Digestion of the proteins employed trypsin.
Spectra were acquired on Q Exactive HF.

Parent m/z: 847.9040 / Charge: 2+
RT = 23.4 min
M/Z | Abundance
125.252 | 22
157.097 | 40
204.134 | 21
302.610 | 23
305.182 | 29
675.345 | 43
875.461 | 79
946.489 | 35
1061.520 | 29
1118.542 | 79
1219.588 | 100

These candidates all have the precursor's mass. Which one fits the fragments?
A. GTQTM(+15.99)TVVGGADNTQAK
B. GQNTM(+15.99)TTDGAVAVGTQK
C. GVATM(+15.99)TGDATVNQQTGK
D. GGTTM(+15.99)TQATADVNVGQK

C.

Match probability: 0.99
Peaks accounted for: y2 204.134, y3 305.182, y6 675.345, y8 875.461, y9 946.489, y10 1061.520, y11 1118.542, y12 1219.588, b2 157.097